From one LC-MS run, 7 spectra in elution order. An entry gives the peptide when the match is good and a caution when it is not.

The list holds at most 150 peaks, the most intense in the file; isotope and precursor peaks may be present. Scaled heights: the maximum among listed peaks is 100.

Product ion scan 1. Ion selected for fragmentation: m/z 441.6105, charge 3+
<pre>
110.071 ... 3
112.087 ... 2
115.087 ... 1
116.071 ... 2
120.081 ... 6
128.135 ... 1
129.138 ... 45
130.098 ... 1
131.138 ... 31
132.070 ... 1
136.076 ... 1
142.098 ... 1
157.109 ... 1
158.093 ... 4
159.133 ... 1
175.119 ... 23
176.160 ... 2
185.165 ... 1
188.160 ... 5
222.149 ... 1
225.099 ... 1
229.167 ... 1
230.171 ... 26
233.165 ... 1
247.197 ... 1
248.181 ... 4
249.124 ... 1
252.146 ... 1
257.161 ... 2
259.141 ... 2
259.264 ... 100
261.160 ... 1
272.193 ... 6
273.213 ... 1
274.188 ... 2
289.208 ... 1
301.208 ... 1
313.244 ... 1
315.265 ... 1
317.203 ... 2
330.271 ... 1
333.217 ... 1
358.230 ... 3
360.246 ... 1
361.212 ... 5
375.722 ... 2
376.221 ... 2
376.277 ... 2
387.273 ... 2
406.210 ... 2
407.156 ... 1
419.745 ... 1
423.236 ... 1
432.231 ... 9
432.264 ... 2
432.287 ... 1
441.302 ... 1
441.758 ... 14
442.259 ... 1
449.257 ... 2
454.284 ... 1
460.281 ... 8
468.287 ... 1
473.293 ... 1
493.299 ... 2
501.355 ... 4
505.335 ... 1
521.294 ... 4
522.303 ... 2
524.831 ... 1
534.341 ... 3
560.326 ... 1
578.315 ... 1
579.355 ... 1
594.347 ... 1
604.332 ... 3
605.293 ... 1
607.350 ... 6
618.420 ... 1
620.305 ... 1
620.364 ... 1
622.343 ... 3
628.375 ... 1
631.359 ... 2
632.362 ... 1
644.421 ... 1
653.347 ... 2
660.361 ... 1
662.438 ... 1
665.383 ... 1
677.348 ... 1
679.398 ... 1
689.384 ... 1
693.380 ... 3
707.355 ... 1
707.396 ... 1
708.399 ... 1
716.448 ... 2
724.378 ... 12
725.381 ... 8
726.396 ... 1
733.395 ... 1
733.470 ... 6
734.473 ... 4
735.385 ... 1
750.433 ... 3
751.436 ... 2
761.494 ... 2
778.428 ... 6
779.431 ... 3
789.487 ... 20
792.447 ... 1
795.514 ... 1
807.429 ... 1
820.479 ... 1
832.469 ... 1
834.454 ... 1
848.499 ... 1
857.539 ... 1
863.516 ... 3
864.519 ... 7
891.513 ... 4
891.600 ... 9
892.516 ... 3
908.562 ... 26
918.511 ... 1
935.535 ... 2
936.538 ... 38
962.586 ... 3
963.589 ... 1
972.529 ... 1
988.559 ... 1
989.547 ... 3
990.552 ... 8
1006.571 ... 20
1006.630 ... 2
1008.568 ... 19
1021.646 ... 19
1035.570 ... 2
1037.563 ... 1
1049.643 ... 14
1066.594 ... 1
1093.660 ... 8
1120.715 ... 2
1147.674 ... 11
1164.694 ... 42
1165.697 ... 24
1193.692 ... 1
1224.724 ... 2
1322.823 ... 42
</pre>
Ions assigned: 175.119 = y1, 274.188 = y2, 387.273 = y3, 534.341 = y4, 891.600 = y5, 1006.630 = y6, 317.203 = b1, 432.231 = b2, 789.487 = b3, 1049.643 = b5, 157.109 = y1-H2O, 158.093 = y1-NH3, 257.161 = y2-NH3, 289.208 = a1, 761.494 = a3, 1021.646 = a5, 1322.823 = p, 618.420 = internal-K[TMT6plex]FI, 620.364 = internal-DK[TMT6plex]F, 112.087 = imm. R-NH3, 120.081 = imm. F, 230.171 = tag ion, 128.135 = tag reporter, 129.138 = tag reporter, 131.138 = tag reporter
Match: [TMT6plex]-SDK[TMT6plex]FIVR
Confidence in the match: 99%
Other candidates: none close

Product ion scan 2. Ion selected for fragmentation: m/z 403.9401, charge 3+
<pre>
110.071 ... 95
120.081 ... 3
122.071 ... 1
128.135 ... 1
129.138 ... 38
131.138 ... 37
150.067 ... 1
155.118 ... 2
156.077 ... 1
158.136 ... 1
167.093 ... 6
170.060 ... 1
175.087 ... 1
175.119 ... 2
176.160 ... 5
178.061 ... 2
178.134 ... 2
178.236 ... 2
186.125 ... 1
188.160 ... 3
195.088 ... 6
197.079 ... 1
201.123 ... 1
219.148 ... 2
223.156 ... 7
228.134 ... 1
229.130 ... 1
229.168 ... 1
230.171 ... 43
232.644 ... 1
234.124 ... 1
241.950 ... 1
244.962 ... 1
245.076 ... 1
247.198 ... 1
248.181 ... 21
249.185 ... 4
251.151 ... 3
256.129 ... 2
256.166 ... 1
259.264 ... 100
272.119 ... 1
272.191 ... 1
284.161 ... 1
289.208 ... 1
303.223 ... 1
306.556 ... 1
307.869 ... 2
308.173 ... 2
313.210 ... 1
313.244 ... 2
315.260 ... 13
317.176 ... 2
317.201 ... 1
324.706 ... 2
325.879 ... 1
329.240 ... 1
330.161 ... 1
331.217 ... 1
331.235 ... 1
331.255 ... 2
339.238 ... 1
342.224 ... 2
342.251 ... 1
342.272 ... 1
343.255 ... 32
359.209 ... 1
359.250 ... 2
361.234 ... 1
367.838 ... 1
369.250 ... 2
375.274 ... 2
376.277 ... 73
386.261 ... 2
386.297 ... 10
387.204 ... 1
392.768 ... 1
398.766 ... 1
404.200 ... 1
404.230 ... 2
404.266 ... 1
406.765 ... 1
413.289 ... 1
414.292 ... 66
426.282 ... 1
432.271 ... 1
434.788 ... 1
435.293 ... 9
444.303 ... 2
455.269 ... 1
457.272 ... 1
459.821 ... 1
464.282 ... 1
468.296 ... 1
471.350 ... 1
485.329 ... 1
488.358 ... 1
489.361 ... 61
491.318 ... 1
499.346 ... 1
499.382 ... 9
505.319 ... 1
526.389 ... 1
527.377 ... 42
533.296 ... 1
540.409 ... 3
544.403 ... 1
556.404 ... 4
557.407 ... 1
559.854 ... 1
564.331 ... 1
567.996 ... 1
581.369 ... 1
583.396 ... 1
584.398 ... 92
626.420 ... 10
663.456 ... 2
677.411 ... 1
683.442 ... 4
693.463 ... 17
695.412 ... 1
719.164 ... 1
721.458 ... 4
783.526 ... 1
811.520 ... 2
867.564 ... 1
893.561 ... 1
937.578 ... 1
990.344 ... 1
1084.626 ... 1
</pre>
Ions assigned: 376.277 = y1, 489.361 = y2, 626.420 = y3, 683.442 = y4, 342.224 = y4++, 398.766 = y5++, 867.564 = y6, 343.255 = b1, 414.292 = b2, 527.377 = b3, 584.398 = b4, 721.458 = b5, 361.234 = b5++, 359.250 = y1-NH3, 471.350 = y2-H2O, 315.260 = a1, 386.297 = a2, 499.382 = a3, 556.404 = a4, 693.463 = a5, 167.093 = internal-GH-CO, 195.088 = internal-GH, 223.156 = internal-HI-CO, 251.151 = internal-HI, 308.173 = internal-LGH, 110.071 = imm. H, 230.171 = tag ion, 128.135 = tag reporter, 129.138 = tag reporter, 131.138 = tag reporter, 557.407 = a4 13C
Match: [TMT6plex]-LALGHIK[TMT6plex]
Confidence in the match: 99%
Other candidates: none close

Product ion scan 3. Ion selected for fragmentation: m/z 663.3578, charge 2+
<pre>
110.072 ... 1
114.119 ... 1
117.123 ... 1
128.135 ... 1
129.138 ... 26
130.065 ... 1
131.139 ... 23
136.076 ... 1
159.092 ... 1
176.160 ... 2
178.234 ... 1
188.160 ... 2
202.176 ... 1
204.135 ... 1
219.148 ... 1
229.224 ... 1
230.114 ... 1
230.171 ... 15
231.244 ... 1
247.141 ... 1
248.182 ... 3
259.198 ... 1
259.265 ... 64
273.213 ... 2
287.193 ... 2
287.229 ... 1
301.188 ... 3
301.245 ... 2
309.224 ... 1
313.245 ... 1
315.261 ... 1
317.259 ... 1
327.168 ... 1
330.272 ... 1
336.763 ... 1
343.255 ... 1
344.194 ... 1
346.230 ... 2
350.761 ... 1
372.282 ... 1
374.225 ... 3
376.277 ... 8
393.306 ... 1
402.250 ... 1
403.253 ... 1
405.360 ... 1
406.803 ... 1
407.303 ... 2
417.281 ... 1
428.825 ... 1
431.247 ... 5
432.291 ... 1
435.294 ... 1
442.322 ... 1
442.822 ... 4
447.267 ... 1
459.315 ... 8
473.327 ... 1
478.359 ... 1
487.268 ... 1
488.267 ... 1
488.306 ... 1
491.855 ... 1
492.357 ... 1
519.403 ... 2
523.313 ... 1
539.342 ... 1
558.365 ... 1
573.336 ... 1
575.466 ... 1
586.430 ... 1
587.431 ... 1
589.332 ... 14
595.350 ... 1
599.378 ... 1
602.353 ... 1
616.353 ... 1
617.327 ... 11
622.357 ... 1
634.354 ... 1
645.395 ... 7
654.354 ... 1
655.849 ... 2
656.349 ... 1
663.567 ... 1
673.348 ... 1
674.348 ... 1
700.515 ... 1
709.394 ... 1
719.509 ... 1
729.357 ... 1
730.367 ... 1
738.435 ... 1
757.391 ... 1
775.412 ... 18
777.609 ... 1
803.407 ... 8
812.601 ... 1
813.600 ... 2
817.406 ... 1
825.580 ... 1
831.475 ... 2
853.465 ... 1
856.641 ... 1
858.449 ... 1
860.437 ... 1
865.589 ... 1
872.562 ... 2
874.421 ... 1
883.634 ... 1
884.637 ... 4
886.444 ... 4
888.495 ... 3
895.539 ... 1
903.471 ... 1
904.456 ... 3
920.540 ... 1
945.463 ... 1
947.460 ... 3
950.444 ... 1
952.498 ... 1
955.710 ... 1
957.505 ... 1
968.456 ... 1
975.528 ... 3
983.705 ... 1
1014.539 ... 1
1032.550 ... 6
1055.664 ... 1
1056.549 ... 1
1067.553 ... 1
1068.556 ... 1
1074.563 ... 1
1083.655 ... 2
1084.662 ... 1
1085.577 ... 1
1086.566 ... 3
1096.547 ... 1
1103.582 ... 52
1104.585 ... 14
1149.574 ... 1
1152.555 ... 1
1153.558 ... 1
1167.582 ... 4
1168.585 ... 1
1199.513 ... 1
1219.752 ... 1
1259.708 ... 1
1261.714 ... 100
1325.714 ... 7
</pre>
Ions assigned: 376.277 = y1, 523.313 = y2, 709.394 = y3, 952.498 = y5, 287.193 = b1, 374.225 = b2, 431.247 = b3, 617.327 = b4, 803.407 = b5, 950.444 = b6, 459.315 = y2-CH4SO, 645.395 = y3-CH4SO, 831.475 = y4-CH4SO, 888.495 = y5-CH4SO, 975.528 = y6-CH4SO, 886.444 = b6-CH4SO, 259.198 = a1, 346.230 = a2, 589.332 = a4, 775.412 = a5, 654.354 = p-H2O++, 1325.714 = p, 159.092 = imm. W, 230.171 = tag ion, 128.135 = tag reporter, 129.138 = tag reporter, 131.139 = tag reporter
Match: [TMT6plex]-GSGWWM[Oxidation]K[TMT6plex]
Confidence in the match: 90%
Other candidates: none close

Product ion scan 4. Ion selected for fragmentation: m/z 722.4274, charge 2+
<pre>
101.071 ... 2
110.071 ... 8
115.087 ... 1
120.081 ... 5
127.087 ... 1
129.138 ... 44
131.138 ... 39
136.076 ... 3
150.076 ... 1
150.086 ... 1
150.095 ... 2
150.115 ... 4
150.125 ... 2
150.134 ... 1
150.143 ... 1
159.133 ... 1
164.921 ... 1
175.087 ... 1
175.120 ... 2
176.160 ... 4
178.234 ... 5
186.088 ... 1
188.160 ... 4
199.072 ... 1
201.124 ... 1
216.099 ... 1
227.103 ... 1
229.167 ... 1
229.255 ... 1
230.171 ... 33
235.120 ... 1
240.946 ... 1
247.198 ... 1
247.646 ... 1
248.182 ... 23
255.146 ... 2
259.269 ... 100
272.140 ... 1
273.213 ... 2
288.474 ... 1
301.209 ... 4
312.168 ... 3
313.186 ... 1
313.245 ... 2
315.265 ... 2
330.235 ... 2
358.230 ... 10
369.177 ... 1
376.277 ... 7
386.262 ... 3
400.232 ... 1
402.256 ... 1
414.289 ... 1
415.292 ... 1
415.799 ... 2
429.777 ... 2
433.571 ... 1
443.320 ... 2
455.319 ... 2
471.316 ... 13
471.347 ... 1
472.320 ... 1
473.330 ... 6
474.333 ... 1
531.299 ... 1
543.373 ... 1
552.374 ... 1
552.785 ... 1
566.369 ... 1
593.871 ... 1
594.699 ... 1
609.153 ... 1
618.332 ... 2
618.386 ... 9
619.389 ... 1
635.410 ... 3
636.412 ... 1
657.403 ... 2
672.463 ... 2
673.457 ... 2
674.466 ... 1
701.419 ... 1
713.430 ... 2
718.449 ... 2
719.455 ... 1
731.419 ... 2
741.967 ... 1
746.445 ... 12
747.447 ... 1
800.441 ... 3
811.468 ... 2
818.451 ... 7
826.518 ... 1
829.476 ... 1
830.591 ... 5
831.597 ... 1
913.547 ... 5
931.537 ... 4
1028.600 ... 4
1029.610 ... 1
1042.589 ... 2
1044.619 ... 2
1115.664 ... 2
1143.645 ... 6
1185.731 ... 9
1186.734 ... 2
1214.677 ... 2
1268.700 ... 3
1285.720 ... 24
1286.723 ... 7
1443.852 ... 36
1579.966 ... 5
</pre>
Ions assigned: 175.120 = y1, 400.232 = y4, 713.430 = y7, 826.518 = y8, 913.547 = y9, 1042.589 = y10, 1143.645 = y11, 301.209 = b1, 402.256 = b2, 531.299 = b3, 618.332 = b4, 731.419 = b5, 818.451 = b6, 931.537 = b7, 1044.619 = b8, 1115.664 = b9, 255.146 = y2-NH3, 312.168 = y3-NH3, 800.441 = b6-H2O, 273.213 = a1, 1443.852 = p, 230.171 = tag ion, 129.138 = tag reporter, 131.138 = tag reporter
Match: [TMT6plex]-ATESLSIIAGPR
Confidence in the match: 90%
Other candidates: none close

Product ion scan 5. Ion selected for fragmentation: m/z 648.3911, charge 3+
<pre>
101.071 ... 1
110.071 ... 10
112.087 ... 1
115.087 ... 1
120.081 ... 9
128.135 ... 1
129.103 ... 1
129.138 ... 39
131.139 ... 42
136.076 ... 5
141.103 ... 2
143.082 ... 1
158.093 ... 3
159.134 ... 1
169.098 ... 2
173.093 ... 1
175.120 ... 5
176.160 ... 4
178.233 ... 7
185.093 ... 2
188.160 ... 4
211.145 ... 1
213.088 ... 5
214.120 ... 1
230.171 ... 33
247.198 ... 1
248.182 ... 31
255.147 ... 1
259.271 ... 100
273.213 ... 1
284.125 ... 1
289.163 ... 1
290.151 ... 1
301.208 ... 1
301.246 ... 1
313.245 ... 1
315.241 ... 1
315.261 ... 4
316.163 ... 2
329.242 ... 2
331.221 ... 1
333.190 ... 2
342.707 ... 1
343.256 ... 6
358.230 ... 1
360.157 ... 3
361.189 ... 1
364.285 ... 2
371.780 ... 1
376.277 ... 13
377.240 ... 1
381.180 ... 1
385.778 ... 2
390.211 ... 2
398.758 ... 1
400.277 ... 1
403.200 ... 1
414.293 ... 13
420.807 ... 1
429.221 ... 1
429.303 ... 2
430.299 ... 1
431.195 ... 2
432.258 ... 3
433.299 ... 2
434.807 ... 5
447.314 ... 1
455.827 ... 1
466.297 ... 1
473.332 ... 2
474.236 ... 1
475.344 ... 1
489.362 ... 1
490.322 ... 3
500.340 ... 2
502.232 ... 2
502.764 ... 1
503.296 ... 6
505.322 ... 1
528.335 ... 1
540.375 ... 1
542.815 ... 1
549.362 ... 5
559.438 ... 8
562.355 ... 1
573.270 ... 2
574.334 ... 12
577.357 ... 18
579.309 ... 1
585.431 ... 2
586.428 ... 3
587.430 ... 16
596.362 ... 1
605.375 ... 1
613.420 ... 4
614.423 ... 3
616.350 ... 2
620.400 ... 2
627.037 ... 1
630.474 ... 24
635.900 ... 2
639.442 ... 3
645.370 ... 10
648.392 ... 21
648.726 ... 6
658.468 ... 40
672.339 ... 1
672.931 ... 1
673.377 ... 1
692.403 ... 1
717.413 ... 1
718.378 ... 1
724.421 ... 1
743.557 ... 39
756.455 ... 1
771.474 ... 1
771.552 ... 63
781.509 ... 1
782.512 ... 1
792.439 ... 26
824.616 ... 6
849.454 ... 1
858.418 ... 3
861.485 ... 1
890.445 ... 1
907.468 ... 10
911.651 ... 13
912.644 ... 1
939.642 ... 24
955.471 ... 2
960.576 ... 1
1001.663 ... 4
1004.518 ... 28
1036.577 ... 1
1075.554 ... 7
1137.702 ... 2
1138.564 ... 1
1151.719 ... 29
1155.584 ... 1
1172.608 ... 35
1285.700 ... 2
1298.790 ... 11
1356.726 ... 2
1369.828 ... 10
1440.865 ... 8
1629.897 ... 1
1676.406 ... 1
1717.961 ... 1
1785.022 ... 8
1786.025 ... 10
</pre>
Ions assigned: 175.120 = y1, 333.190 = y3, 432.258 = y4, 503.296 = y5, 574.334 = y6, 645.370 = y7, 792.439 = y8, 907.468 = y9, 1004.518 = y10, 502.764 = y10++, 1075.554 = y11, 1172.608 = y12, 1285.700 = y13, 1356.726 = y14, 587.430 = b1, 658.468 = b2, 771.552 = b3, 434.807 = b4++, 939.642 = b5, 1151.719 = b7, 1298.790 = b8, 1369.828 = b9, 1440.865 = b10, 756.455 = b11++, 158.093 = y1-NH3, 316.163 = y3-NH3, 890.445 = y9-NH3, 1155.584 = y12-NH3, 559.438 = a1, 630.474 = a2, 743.557 = a3, 911.651 = a5, 648.392 = p+++, 115.087 = internal-AA-CO, 141.103 = internal-PA-CO, 143.082 = internal-AA, 169.098 = internal-PA, 185.093 = internal-PD-CO, 211.145 = internal-LP, 213.088 = internal-PD, 214.120 = internal-AAA, 284.125 = internal-APD, 290.151 = internal-FAA, 360.157 = internal-PDF, 361.189 = internal-FAAA, 381.180 = internal-PAPD, 431.195 = internal-APDF, 502.232 = internal-PDFAA, 573.270 = internal-PDFAAA, 112.087 = imm. R-NH3, 120.081 = imm. F, 230.171 = tag ion, 128.135 = tag reporter, 129.138 = tag reporter, 131.139 = tag reporter, 648.726 = p+++ 13C
Match: [TMT6plex]-K[TMT6plex]ALPAPDFAAAVTGR
Confidence in the match: 90%
Other candidates: none close

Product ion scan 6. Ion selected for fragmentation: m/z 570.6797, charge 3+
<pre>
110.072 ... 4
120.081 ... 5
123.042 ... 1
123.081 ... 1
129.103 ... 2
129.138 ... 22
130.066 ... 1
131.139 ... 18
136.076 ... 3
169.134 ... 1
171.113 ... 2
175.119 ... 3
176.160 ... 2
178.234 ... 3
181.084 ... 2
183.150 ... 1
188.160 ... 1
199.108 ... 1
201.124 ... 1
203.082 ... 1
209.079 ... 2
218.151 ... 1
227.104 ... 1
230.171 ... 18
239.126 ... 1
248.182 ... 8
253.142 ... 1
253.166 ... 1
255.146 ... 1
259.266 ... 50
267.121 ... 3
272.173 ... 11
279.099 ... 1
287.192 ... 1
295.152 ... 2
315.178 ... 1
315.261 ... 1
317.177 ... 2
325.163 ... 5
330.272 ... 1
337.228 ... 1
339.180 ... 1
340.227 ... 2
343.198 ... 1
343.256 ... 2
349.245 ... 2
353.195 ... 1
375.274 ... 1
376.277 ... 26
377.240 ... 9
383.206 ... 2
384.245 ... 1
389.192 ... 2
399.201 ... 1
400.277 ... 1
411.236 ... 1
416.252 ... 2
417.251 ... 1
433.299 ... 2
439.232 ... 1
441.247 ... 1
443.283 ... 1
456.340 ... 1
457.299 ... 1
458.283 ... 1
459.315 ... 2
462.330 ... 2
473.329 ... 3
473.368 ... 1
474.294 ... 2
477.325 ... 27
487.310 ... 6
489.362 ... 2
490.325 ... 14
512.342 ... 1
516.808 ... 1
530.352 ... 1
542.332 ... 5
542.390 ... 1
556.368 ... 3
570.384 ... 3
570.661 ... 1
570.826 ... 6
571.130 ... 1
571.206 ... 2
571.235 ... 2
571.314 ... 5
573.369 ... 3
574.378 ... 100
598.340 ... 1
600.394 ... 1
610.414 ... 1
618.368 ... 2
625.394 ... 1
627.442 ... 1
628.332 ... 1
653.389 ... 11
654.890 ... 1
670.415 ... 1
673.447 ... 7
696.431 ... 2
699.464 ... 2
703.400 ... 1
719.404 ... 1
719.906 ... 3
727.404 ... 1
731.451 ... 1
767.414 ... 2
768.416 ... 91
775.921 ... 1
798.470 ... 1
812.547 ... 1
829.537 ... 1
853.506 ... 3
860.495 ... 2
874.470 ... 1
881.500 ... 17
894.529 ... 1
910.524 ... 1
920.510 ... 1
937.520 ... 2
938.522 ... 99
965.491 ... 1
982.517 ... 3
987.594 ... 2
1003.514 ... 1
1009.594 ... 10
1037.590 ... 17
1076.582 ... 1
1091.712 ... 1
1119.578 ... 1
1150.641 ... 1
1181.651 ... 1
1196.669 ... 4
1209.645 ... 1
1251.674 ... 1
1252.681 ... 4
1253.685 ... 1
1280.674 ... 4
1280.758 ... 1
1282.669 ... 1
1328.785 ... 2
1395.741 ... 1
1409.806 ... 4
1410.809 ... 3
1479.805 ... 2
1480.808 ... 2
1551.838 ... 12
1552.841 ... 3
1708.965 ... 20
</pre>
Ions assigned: 376.277 = y1, 477.325 = y2, 574.378 = y3, 673.447 = y4, 337.228 = y4++, 829.537 = y6, 377.240 = b1, 490.325 = b2, 653.389 = b3, 768.416 = b4, 881.500 = b5, 938.522 = b6, 1037.590 = b7, 459.315 = y2-H2O, 556.368 = y3-H2O, 920.510 = b6-H2O, 349.245 = a1, 462.330 = a2, 625.394 = a3, 853.506 = a5, 910.524 = a6, 1009.594 = a7, 171.113 = internal-IG, 199.108 = internal-PT, 279.099 = internal-YD, 120.081 = imm. F, 136.076 = imm. Y, 230.171 = tag ion, 129.138 = tag reporter, 131.139 = tag reporter
Match: [TMT6plex]-FLYDIGVVPTK[TMT6plex]
Confidence in the match: 99%
Other candidates: none close

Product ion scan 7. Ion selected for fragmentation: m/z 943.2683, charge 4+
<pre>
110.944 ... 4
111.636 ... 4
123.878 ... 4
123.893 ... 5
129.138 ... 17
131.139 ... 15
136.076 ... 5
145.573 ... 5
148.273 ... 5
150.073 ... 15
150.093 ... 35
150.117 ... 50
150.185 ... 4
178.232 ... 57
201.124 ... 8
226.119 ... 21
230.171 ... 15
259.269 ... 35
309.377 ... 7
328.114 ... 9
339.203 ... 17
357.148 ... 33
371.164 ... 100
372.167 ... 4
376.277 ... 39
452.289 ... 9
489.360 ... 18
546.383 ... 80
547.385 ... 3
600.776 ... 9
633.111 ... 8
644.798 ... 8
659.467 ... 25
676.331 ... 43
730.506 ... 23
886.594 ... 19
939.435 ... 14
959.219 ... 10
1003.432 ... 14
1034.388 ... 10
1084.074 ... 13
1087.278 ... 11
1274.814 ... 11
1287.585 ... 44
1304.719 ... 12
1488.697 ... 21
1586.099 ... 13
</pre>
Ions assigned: 376.277 = y1, 489.360 = y2, 546.383 = y3, 659.467 = y4, 730.506 = y5, 886.594 = y7, 676.331 = b4, 1003.432 = b7, 1287.585 = b10, 939.435 = b7-CH4SO, 328.114 = internal-PDD, 339.203 = internal-PQI, 452.289 = internal-PQII, 136.076 = imm. Y, 230.171 = tag ion, 129.138 = tag reporter, 131.139 = tag reporter, 547.385 = y3 13C
Match: [TMT6plex]-GNQM[Oxidation]PDDVNALSPQIIIGAQYIQTAGVALGLK[TMT6plex]
Confidence in the match: 45%
Other candidates: [TMT6plex]-GNQM[Oxidation]PDDVNALSPQIIIGAQYIQTAGVALGIK[TMT6plex] (45%)

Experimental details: The sample was prepared from Bacillus subtilis PY79. Spores lysed in 8 M urea, reduced with TCEP, alkylated with chloroacetamide, digested with LysC and trypsin, C18 desalted, TMT10plex labelled, high-pH reversed-phase fractionated into 8 fractions; nano-UPLC C18 with Orbitrap Fusion Lumos HCD data-dependent acquisition. Experimental condition: strain: PY79; material: mature spores; extract: high pH reversed-phase peptide fraction; fraction: 7. The protein sample was treated with trypsin for digestion.